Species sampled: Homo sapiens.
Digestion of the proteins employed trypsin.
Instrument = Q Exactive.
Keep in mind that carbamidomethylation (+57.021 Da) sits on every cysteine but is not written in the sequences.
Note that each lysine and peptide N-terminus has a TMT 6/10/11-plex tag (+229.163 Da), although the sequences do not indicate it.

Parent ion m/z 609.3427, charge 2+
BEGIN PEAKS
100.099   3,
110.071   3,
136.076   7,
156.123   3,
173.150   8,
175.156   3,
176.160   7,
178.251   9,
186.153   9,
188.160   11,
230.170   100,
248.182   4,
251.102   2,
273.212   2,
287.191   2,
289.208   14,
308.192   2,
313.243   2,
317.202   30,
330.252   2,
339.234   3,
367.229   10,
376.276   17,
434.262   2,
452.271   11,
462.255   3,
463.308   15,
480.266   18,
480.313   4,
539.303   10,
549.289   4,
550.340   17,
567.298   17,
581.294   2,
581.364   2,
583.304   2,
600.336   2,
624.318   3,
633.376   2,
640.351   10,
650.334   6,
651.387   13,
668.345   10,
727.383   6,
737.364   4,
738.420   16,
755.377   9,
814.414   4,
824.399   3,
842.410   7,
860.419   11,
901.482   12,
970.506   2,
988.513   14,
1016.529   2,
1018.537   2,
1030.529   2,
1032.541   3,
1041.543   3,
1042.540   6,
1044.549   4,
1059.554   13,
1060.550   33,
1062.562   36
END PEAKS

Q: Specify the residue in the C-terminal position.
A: That is lysine (K).

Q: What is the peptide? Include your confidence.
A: SYSTSSK
How sure: 0.99

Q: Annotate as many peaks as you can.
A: 376.276 y1, 463.308 y2, 550.340 y3, 651.387 y4, 738.420 y5, 901.482 y6, 317.202 b1, 480.266 b2, 567.298 b3, 668.345 b4, 755.377 b5, 842.410 b6, 633.376 y4-H2O, 462.255 b2-H2O, 549.289 b3-H2O, 650.334 b4-H2O, 737.364 b5-H2O, 824.399 b6-H2O, 289.208 a1, 452.271 a2, 539.303 a3, 640.351 a4, 727.383 a5, 814.414 a6, 600.336 precursor-H2O++, 251.102 internal YS, 136.076 immonium Y, 230.170 cleaved tag

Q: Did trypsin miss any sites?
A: None present.